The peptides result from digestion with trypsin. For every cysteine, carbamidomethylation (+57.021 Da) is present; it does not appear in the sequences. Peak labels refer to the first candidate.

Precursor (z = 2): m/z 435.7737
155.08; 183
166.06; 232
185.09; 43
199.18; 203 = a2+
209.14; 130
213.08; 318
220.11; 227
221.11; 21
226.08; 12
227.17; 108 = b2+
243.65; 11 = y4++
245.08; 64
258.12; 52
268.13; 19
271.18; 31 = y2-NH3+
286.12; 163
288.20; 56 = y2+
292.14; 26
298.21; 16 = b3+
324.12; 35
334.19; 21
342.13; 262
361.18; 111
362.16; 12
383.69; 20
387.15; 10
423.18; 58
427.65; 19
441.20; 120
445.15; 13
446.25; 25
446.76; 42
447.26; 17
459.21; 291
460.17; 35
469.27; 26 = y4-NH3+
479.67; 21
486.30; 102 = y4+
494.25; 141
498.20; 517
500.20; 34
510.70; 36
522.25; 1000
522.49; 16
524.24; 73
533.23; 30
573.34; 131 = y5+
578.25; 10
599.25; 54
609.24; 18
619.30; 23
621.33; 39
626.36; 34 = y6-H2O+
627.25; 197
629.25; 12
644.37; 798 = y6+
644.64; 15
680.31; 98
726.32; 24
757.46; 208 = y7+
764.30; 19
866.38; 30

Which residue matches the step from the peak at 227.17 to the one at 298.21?
That is a gap of 71.04, so it matches alanine (A) (residue mass 71.04).

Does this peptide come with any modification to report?
Nope.

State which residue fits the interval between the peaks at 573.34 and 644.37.
The step is 71.03; alanine (A) has residue mass 71.04 and matches it.

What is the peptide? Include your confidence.
ILASPTIR
Conf.: confident